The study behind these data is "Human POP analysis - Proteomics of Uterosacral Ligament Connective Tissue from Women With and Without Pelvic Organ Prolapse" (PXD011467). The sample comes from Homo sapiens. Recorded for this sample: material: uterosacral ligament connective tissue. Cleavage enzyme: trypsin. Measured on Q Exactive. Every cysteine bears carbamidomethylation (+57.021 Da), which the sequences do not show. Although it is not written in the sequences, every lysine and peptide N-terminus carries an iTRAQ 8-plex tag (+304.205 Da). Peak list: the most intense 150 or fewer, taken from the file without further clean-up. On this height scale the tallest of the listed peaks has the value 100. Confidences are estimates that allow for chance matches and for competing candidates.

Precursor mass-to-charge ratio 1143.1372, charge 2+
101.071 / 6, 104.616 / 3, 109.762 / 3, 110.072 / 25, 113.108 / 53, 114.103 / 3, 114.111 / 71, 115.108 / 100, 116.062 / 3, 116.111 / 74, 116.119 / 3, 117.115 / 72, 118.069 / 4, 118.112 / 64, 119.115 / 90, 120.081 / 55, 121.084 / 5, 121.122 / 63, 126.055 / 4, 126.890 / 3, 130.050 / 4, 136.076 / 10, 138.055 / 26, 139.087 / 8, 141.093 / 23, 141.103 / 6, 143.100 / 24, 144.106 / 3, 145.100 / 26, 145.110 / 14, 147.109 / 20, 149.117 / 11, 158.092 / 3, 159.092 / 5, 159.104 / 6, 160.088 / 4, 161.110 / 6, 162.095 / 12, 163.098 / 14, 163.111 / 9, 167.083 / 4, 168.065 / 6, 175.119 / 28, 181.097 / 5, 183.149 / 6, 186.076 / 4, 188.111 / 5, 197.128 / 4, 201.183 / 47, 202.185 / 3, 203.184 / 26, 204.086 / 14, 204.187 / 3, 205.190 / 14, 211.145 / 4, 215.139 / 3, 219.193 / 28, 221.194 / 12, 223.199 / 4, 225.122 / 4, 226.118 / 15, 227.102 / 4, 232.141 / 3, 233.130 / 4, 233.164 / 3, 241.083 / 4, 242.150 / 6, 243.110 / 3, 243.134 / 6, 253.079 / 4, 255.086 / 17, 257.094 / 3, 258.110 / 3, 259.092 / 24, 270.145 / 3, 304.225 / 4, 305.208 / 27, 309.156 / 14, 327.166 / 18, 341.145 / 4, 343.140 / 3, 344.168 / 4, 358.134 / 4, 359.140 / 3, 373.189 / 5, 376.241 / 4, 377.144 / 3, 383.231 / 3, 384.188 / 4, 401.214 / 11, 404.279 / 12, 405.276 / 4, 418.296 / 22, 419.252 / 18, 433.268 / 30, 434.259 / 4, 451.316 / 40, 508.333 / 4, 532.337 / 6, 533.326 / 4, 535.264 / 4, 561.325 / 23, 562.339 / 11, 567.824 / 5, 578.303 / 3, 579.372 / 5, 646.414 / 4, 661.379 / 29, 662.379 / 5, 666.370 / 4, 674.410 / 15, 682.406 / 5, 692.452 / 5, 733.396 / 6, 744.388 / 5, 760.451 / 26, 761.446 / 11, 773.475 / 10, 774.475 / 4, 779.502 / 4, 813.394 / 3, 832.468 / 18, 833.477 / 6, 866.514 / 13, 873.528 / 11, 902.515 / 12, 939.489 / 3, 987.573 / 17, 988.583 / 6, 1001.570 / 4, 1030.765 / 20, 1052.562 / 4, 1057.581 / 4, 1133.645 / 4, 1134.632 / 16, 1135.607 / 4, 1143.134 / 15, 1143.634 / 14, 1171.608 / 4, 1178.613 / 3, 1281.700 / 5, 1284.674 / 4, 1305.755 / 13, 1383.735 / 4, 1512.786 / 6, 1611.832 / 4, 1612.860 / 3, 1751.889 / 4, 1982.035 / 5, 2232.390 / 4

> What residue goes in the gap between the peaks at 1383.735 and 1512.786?
For a gap of 129.051, the match is glutamate (E), with residue mass 129.043.

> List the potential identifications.
QQLVEVIGQLEETLPER [almost certain]

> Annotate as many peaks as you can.
imm(Q) = 101.071 | reporter = 113.108 | reporter = 114.103 | reporter = 114.111 | reporter = 115.108 | reporter = 116.111 | reporter = 116.119 | reporter = 117.115 | reporter = 118.112 | reporter = 119.115 | reporter = 121.122 | y1-NH3 = 158.092 | y1 = 175.119 | y3-NH3 = 384.188 | y3 = 401.214 | a1 = 405.276 | b1 = 433.268 | a2 = 533.326 | b2 = 561.325 | a3 = 646.414 | b3 = 674.410 | y6 = 744.388 | b4 = 773.475 | b4+i = 774.475 | b5 = 902.515 | b6 = 1001.570 | prec-NH3(2+) = 1134.632 | prec(2+) = 1143.134 | prec(2+)+i = 1143.634 | y10 = 1171.608 | y11 = 1284.674 | y12 = 1383.735 | y13 = 1512.786 | y14 = 1611.832

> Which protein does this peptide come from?
Synemin (SYNM, O15061), residues 947 to 963.

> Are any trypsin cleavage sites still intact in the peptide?
None present.

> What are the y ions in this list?
y1, y3, y6, y10, y11, y12, y13 and y14.

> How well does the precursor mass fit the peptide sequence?
The theoretical m/z is 1143.1363, which gives an error of +0.8 ppm.